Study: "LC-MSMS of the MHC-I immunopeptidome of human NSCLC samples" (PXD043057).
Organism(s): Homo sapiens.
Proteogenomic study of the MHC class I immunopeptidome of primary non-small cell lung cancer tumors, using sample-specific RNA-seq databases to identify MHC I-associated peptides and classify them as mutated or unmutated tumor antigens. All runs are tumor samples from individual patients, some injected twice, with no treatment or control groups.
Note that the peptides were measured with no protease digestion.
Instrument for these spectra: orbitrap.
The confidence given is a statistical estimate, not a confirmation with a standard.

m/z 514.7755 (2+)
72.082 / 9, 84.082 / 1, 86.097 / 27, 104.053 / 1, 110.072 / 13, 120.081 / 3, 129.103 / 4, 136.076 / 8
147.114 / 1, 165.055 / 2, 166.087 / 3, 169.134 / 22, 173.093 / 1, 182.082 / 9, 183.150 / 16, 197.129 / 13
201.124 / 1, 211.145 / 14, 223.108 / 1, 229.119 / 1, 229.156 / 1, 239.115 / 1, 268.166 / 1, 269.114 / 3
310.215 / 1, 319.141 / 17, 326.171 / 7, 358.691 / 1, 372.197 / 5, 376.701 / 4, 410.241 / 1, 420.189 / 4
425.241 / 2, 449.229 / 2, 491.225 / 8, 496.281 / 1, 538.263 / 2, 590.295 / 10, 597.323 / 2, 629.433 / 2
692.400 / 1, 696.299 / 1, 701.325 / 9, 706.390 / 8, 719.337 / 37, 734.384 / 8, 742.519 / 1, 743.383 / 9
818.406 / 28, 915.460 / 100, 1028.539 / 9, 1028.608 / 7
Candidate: LPVEVATHY
Estimated probability: 0.99
Mods: none
Error: +2.5 ppm
Backbone bonds with an ion: 8 of 8
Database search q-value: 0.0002
Source protein: Sodium-dependent phosphate transport protein 2B (SLC34A2, O95436)
Residues: 232-240
Annotated peaks: V immonium = 72.082, L/I immonium = 86.097, H immonium = 110.072, Y immonium = 136.076, internal PV-CO = 169.134, internal AT = 173.093, y1+ = 182.082, a2+ = 183.150, internal PV = 197.129, internal VE-CO = 201.124, b2+ = 211.145, internal VE = 229.119, internal TH = 239.115, b3+ = 310.215, y2+ = 319.141, internal PVE = 326.171, y3+ = 420.189, internal PVEV = 425.241, y8-H2O++ = 449.229, y4+ = 491.225, internal PVEVA = 496.281, y5+ = 590.295, internal PVEVAT = 597.323, b7-H2O+ = 692.400, y6-H2O+ = 701.325, y6+ = 719.337, y7+ = 818.406, y8+ = 915.460, precursor+ = 1028.539